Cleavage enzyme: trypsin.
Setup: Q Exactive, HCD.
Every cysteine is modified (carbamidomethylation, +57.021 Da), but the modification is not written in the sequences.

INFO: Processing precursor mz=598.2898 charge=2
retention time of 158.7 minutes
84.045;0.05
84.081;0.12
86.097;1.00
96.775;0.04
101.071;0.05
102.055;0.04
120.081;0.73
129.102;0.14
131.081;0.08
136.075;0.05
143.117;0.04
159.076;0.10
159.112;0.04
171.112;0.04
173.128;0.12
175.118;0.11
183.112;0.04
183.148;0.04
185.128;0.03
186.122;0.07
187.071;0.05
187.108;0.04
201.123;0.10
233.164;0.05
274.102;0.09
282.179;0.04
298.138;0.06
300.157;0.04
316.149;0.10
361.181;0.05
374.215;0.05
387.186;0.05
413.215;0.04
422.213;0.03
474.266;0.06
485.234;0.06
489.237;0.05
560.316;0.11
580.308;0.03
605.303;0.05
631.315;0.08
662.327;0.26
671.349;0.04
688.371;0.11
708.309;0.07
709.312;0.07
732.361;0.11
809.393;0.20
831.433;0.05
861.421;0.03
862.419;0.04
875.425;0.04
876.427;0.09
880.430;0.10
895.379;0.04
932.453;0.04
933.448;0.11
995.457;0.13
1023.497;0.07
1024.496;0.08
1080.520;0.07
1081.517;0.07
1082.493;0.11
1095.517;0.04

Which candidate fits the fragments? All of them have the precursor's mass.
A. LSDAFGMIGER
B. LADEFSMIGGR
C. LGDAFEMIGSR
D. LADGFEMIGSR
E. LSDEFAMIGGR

Candidate A.

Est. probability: 99%
Assignments:
84.045: E-H2O immonium
86.097: L/I immonium
102.055: E immonium
120.081: F immonium
143.117: internal IG-CO
159.076: internal DA-CO
171.112: internal IG
173.128: a2
175.118: y1
183.112: b2-H2O
187.071: internal DA
201.123: b2
274.102: internal SDA
298.138: b3-H2O
316.149: b3
361.181: y3
387.186: b4
474.266: y4
605.303: y5
662.327: y6
809.393: y7
862.419: y8-H2O
880.430: y8
995.457: y9
1082.493: y10